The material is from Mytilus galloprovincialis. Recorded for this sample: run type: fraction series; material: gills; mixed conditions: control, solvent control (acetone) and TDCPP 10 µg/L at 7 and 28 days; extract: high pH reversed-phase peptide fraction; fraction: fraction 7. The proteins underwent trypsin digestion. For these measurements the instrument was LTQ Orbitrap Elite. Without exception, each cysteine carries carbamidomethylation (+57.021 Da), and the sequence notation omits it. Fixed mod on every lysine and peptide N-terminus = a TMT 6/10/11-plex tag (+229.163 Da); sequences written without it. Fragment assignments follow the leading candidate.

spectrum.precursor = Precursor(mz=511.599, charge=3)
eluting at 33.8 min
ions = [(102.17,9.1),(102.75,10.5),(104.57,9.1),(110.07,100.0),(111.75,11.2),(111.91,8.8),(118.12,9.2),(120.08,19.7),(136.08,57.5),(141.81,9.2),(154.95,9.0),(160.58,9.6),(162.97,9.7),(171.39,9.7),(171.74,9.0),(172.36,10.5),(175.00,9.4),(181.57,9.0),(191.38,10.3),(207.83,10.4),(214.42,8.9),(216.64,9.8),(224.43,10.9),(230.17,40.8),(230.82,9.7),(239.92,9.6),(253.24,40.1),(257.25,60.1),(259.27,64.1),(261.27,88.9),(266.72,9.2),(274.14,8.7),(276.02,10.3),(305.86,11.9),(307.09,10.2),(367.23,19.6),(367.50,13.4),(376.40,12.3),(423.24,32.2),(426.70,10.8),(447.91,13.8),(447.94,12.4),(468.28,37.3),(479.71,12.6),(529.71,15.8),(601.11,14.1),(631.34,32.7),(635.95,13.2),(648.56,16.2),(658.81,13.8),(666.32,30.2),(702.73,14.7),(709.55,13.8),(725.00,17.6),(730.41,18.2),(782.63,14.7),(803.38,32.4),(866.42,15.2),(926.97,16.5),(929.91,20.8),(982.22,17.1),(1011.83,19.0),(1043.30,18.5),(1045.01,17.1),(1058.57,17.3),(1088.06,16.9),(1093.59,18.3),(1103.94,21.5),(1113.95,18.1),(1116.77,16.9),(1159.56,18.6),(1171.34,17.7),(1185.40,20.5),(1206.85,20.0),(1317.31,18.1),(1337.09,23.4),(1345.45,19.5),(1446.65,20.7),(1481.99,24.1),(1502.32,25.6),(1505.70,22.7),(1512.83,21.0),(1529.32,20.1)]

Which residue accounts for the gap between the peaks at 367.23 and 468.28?
Observed difference: 101.05. Matching residue: threonine (T). Residue mass: 101.05.

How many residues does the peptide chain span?
10 amino acid residues.

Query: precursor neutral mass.
From (m/z − 1.00728) × 3 we get 1531.775 Da.

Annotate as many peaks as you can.
mz,ion
423.24,y3 +TFR
666.32,y5 +QD
803.38,y6 +H
367.23,b1 +H
468.28,b2 +T
631.34,b3 +Y
730.41,b4 +V
110.07,immonium H
120.08,immonium F
136.08,immonium Y
230.17,whole tag

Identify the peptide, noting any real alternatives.
HTYVHQDTFR, 99%

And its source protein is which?
Transglutaminase 1 (MGAL_10B017019, A0A8B6CK43), residues 578 to 587 (other genes whose proteins hold it: 1).

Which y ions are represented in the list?
y3, y5 and y6.

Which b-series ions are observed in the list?
b1, b2, b3 and b4.

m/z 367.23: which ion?
The signal at m/z 367.23 corresponds to b1, namely the first residue (H), charge 1+.